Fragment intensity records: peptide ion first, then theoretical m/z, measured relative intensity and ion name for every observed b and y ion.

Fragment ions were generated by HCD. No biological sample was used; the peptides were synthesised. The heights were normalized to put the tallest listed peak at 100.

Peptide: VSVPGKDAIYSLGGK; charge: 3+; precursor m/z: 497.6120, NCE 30
{147.113, 9} (y1);
{187.108, 10} (b2);
{204.134, 3} (y2);
{261.156, 9} (y3);
{374.240, 4} (y4);
{461.272, 12} (y5);
{526.293, 5} (y10++);
{554.803, 6} (y11++);
{603.330, 100} (y12++);
{624.335, 17} (y6);
{652.864, 13} (y13++);
{696.380, 9} (y14++);
{737.419, 3} (y7);
{754.409, 4} (b8);
{808.456, 5} (y8);
{923.483, 8} (y9);
{1051.578, 2} (y10);
{1108.600, 4} (y11);
{1205.652, 2} (y12)

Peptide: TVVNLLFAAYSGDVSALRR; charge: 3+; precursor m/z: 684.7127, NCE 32
{175.119, 10} (y1);
{201.123, 54} (b2);
{300.192, 7} (b3);
{331.220, 1} (y2);
{351.224, 8} (y6++);
{414.235, 7} (b4);
{437.249, 1} (y8++);
{480.765, 2} (y9++);
{515.341, 1} (y4);
{527.319, 8} (b5);
{562.296, 7} (y10++);
{597.815, 14} (y11++);
{602.373, 1} (y5);
{633.333, 34} (y12++);
{640.403, 1} (b6);
{701.442, 15} (y6);
{706.868, 88} (y13++);
{763.410, 82} (y14++);
{816.469, 1} (y7);
{819.952, 31} (y15++);
{873.490, 1} (y8);
{876.973, 73} (y16++);
{926.507, 100} (y17++);
{960.522, 2} (y9);
{976.042, 2} (y18++);
{1123.585, 2} (y10);
{1194.623, 1} (y11);
{1265.660, 1} (y12);
{1412.728, 1} (y13)

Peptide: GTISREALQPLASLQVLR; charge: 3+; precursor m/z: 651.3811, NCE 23
{159.076, 3} (b2);
{175.119, 8} (y1);
{288.203, 4} (y2);
{387.271, 5} (y3);
{393.745, 2} (y7++);
{414.732, 10} (b8++);
{478.762, 54} (b9++);
{498.814, 100} (y9++);
{515.330, 15} (y4);
{527.288, 20} (b10++);
{583.830, 19} (b11++);
{619.349, 25} (b12++);
{628.414, 6} (y5);
{644.336, 4} (b6);
{662.865, 10} (b13++);
{786.483, 39} (y7);
{828.457, 23} (b8);
{899.567, 6} (y8);
{956.516, 54} (b9);
{996.620, 63} (y9)

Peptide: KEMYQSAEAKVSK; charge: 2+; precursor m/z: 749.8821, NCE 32
{147.113, 32} (y1);
{234.145, 100} (y2);
{258.145, 26} (b2);
{333.213, 47} (y3);
{389.185, 23} (b3);
{461.308, 28} (y4);
{532.345, 26} (y5);
{552.249, 17} (b4);
{555.793, 9} (y10++);
{621.313, 13} (y11++);
{633.313, 29} (b11++);
{661.388, 15} (y6);
{676.829, 21} (b12++);
{680.307, 12} (b5);
{685.835, 28} (y12++);
{732.425, 21} (y7);
{767.339, 9} (b6);
{819.457, 61} (y8);
{838.376, 9} (b7);
{947.516, 39} (y9);
{967.419, 31} (b8);
{1038.456, 59} (b9);
{1110.579, 47} (y10);
{1166.551, 33} (b10);
{1241.620, 52} (y11);
{1265.620, 30} (b11);
{1352.651, 12} (b12);
{1370.662, 29} (y12)

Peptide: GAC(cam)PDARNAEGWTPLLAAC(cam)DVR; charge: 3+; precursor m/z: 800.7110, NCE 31
{129.066, 3} (b2);
{175.119, 11} (y1);
{274.187, 42} (y2);
{289.096, 17} (b3);
{389.214, 3} (y3);
{402.705, 1} (y7++);
{459.247, 1} (y8++);
{507.774, 27} (y9++);
{549.245, 10} (y4);
{558.298, 6} (y10++);
{620.282, 25} (y5);
{643.273, 5} (b12++);
{691.319, 50} (y6);
{693.796, 13} (b13++);
{728.314, 2} (b7);
{742.323, 4} (b14++);
{798.865, 2} (b15++);
{804.403, 45} (y7);
{855.407, 1} (b16++);
{913.394, 2} (b9);
{914.960, 1} (y16++);
{917.487, 14} (y8);
{950.478, 11} (y17++);
{1007.992, 1} (y18++);
{1014.540, 100} (y9);
{1042.437, 10} (b10);
{1056.518, 25} (y19++);
{1099.458, 16} (b11);
{1115.588, 11} (y10);
{1136.534, 1} (y20++);
{1285.538, 10} (b12);
{1386.586, 17} (b13)

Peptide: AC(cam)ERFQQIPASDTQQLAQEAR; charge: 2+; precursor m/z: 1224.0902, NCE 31
{175.119, 17} (y1);
{246.156, 37} (y2);
{375.199, 2} (y3);
{503.257, 2} (y4);
{517.219, 9} (b4);
{574.294, 3} (y5);
{687.378, 2} (y6);
{792.346, 7} (b6);
{880.905, 2} (b15++);
{920.404, 7} (b7);
{1033.488, 27} (b8);
{1044.035, 18} (y18++);
{1044.543, 100} (y9);
{1108.556, 3} (y19++);
{1159.570, 3} (y10);
{1201.578, 3} (b10);
{1246.602, 3} (y11);
{1403.637, 36} (b12);
{1414.692, 30} (y13);
{1527.776, 2} (y14)

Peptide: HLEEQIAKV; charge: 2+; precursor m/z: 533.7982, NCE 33
{118.086, 3} (y1);
{246.181, 53} (y2);
{251.150, 61} (b2);
{317.218, 20} (y3);
{319.151, 11} (b5++);
{375.693, 3} (b6++);
{380.193, 12} (b3);
{430.302, 5} (y4);
{509.235, 21} (b4);
{558.361, 2} (y5);
{637.294, 100} (b5);
{687.404, 4} (y6);
{750.378, 62} (b6);
{816.446, 28} (y7);
{821.415, 63} (b7);
{929.530, 19} (y8);
{949.510, 2} (b8)

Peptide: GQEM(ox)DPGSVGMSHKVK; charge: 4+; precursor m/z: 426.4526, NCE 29
{147.113, 60} (y1);
{171.117, 6} (y4+++);
{186.087, 43} (b2);
{246.181, 16} (y2);
{299.687, 17} (y5++);
{315.130, 23} (b3);
{365.207, 9} (y6++);
{376.206, 34} (y11+++);
{393.718, 100} (y7++);
{443.252, 45} (y8++);
{462.165, 12} (b4);
{486.768, 47} (y9++);
{511.335, 11} (y4);
{515.279, 54} (y10++);
{563.805, 51} (y11++);
{577.192, 62} (b5);
{598.367, 33} (y5);
{729.408, 12} (y6);
{731.266, 9} (b7);
{786.429, 74} (y7)

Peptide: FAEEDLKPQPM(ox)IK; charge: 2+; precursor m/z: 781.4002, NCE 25
{147.113, 9} (y1);
{219.113, 22} (b2);
{260.197, 7} (y2);
{348.155, 12} (b3);
{407.232, 3} (y3);
{477.198, 9} (b4);
{485.791, 3} (y8++);
{504.285, 42} (y4);
{543.305, 3} (y9++);
{592.225, 30} (b5);
{607.826, 22} (y10++);
{632.344, 2} (y5);
{651.805, 9} (b11++);
{672.347, 35} (y11++);
{705.309, 26} (b6);
{707.866, 19} (y12++);
{708.347, 8} (b12++);
{729.396, 100} (y6);
{833.404, 15} (b7);
{857.491, 24} (y7);
{970.575, 23} (y8);
{1058.515, 26} (b9);
{1085.602, 12} (y9);
{1214.645, 9} (y10);
{1302.604, 5} (b11);
{1343.688, 7} (y11);
{1415.688, 8} (b12)